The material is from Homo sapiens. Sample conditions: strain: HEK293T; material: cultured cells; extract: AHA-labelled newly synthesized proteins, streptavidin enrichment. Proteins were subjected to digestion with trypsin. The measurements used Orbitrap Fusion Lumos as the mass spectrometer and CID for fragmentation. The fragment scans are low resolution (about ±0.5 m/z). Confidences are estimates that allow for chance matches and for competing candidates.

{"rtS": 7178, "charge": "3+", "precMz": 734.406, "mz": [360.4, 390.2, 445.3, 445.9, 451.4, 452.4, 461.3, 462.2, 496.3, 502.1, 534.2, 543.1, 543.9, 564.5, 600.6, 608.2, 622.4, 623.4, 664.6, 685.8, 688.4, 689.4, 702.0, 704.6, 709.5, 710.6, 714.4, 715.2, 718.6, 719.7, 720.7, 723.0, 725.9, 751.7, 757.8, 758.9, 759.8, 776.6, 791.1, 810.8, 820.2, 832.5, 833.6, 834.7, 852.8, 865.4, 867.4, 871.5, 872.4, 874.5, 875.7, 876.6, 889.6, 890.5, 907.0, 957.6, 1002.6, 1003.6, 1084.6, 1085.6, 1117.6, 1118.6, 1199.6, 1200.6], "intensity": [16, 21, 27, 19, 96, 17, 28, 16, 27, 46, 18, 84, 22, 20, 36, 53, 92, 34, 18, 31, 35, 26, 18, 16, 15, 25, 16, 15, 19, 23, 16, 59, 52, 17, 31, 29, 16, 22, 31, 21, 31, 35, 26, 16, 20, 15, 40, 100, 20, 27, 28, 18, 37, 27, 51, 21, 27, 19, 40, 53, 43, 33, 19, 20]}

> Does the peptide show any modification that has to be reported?
Yes, it bears a TMTpro tag on the N-terminus.

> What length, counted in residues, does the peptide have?
17 residues.

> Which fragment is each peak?
y3 390.2, y4 461.3, y6 688.4, y7 874.5, y9 1084.6, y9(2+) 543.1, y10 1199.6, y10(2+) 600.6, y12(2+) 685.8, b3 622.4, b5 832.5, b6 889.6, b7 1002.6, b8 1117.6, b9(2+) 608.2, b10(2+) 664.6, b11(2+) 757.8, b14(2+) 907.0, b13(2+) or b6-H2O 871.5, b3 isotope 623.4, b7 isotope 1003.6, b8 isotope 1118.6

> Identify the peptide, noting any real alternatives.
[+304.2071]-GPYPLGIDPIWNLATNR (near certain)

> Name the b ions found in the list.
b3, b5, b6, b7, b8, b9, b10, b11 and b14.

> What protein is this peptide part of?
V-type proton ATPase 116 kDa subunit a 2 (ATP6V0A2, Q9Y487), residues 527 to 543.

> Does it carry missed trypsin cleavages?
The peptide contains none.